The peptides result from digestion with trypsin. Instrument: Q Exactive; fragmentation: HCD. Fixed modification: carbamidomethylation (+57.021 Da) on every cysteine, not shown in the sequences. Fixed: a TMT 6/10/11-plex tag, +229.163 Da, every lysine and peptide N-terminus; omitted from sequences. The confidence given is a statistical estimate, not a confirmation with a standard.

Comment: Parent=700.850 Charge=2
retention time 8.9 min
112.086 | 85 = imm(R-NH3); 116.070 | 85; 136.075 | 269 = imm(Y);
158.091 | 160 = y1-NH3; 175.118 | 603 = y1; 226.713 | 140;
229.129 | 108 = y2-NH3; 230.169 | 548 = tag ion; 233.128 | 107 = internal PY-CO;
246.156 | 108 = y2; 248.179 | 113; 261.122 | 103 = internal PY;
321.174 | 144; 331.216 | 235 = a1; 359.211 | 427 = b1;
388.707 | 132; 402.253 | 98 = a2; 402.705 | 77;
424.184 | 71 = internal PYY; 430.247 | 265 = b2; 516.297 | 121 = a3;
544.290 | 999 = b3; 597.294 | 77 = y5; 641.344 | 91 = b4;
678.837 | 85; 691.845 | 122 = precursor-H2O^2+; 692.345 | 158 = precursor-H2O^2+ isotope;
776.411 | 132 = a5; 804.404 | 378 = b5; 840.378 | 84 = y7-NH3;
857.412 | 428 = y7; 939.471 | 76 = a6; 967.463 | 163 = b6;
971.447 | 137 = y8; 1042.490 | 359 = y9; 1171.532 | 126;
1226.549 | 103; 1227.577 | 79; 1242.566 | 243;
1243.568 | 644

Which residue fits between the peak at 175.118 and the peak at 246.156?
Peak-to-peak difference 71.038; matches alanine (A), residue mass 71.037.

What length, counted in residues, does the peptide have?
A total of 10 residues.

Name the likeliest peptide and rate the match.
EANPYYSTAR (prob. 0.99)

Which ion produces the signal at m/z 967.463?
m/z 967.463: b6, the first 6 residues (EANPYY), charge 1+.

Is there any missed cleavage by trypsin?
No missed sites.